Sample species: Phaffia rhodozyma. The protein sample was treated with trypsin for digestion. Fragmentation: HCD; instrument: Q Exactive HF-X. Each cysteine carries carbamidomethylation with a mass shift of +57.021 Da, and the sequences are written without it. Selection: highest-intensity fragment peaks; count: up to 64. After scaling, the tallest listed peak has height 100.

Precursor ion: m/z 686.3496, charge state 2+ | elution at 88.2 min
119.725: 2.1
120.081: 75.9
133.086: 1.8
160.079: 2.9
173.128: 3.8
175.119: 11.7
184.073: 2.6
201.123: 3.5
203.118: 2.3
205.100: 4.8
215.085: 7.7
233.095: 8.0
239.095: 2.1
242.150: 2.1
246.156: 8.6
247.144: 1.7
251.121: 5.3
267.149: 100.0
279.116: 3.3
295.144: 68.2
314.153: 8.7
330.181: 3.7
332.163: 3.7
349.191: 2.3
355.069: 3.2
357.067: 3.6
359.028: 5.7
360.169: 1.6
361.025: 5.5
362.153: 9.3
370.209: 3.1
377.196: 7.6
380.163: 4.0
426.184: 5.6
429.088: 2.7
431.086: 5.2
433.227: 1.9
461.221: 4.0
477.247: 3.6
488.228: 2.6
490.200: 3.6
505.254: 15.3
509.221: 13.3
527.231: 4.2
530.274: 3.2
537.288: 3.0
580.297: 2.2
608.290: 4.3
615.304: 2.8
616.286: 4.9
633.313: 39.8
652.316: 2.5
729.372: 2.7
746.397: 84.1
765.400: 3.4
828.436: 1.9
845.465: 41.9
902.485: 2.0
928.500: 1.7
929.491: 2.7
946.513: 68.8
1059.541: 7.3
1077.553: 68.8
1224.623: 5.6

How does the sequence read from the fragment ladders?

Taking the precursor at m/z 686.3496 with its charge of 2+, we get a neutral mass of 1370.685 Da.

The y series goes from the C-terminus, and its starting value is water plus a proton (19.018):
y1 175.119: +156.101 = R
y2 246.156: +71.037 = A
y3 377.196: +131.040 = M
y4 505.254: +128.058 = Q
y5 633.313: +128.059 = Q
y6 746.397: +113.084 = L/I
y7 845.465: +99.068 = V
y8 946.513: +101.048 = T
y9 1077.553: +131.040 = M
y10 1224.623: +147.070 = F
Between the last y ion and the whole peptide (MH+): 147.07 = F

Beginning at a proton (1.007), read the b ions from the N-terminus:
b2 295.144: +294.137 = perhaps F + F
b3 426.184: +131.040 = M
b4 527.231: +101.047 = T

The peptide that matches is FFMTVLQQMAR, with a calculated mass of 1370.684 Da. Telling L from I takes more than these masses.

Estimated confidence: secure
Marked peaks:
175.12,y1
246.16,y2
377.20,y3
505.25,y4
633.31,y5
746.40,y6
845.47,y7
946.51,y8
1077.55,y9
1224.62,y10
295.14,b2
426.18,b3
527.23,b4
360.17,y3-NH3
488.23,y4-NH3
616.29,y5-NH3
729.37,y6-NH3
828.44,y7-NH3
928.50,y8-H2O
929.49,y8-NH3
1059.54,y9-H2O
530.27,y9-H2O²⁺
509.22,b4-H2O
608.29,b5-H2O
267.15,a2
173.13,int(TV-CO)
201.12,int(TV)
205.10,int(MT-CO)
215.09,int(MT-H2O)
233.10,int(MT)
242.15,int(LQ)
251.12,int(FM-CO)
279.12,int(FM)
314.15,int(MTV-H2O)
332.16,int(MTV)
362.15,int(FMT-H2O)
370.21,int(LQQ)
380.16,int(FMT)
120.08,imm(F)